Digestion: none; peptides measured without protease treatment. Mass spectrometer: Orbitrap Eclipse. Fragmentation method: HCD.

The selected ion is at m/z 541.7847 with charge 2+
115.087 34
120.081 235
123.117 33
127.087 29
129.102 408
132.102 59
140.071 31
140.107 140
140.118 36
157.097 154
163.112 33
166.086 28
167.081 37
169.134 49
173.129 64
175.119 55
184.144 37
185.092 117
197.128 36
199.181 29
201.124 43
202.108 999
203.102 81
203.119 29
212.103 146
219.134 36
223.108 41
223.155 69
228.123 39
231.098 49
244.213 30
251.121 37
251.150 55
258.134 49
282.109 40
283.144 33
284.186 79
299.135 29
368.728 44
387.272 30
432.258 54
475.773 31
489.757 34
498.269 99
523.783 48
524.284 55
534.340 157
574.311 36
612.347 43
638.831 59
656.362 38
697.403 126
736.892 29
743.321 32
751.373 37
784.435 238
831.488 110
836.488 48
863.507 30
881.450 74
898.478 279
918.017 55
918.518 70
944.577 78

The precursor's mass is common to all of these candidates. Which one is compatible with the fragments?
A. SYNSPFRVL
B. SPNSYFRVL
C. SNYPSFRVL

SPNSYFRVL, listed as B. Matched b and y ion counts: 4 for A, 9 for B and 4 for C.

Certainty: almost certain
Peak annotations: Imm-F = 120.081, y_1 = 132.102, a_2 = 157.097, b_2-H2O = 167.081, b_2 = 185.092, b_3-NH3 = 282.109, b_3 = 299.135, y_3 = 387.272, y_8-NH3^2+ = 489.757, y_8^2+ = 498.269, y_4 = 534.340, y_5 = 697.403, y_6 = 784.435, y_7-NH3 = 881.450, y_7 = 898.478